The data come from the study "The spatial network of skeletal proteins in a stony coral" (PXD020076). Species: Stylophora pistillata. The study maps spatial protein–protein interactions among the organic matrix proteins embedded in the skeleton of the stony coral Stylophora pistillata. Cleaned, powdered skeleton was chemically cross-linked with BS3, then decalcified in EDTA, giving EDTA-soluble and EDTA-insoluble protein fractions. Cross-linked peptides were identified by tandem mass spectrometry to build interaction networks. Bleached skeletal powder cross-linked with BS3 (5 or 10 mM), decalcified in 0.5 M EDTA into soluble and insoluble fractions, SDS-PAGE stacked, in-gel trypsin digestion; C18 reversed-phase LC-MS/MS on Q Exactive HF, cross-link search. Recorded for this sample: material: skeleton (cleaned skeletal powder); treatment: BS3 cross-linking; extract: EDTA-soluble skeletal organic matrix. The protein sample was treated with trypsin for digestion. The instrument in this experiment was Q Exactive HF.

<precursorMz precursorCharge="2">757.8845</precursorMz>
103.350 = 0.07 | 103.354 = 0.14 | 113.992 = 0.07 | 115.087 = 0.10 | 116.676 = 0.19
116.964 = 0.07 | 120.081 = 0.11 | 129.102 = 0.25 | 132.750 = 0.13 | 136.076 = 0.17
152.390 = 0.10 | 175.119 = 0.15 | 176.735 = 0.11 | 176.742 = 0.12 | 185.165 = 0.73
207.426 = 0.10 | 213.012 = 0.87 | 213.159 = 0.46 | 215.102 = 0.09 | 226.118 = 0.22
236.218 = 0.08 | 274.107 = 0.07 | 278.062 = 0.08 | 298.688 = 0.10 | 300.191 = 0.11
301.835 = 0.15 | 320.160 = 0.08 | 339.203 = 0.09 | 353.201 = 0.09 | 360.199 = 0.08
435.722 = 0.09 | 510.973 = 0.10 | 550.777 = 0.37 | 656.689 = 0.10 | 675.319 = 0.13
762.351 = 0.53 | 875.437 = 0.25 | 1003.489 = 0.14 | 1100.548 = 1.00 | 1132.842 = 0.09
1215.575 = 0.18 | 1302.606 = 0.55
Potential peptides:
  IVSDPQLSWENAR (confident)
Mods: none | Calculated monoisotopic mass: 1513.7525 Da | Share of listed intensity explained: 57% | Bond coverage: 9 of 12 | Protein: Macrophage mannose receptor 1 (MRC1, A0A2B4SKM2) | Location: 1703-1715 | Taxon: Stylophora pistillata | Precursor neutral mass: 1513.754 Da
Fragment ions:
175.119  y1
185.165  a2
213.159  b2
226.118  PQ internal
300.191  b3
339.203  PQL internal
360.199  y3
550.777  y9^2
675.319  y5
762.351  y6
875.437  y7
1003.489  y8
1100.548  y9
1215.575  y10
1302.606  y11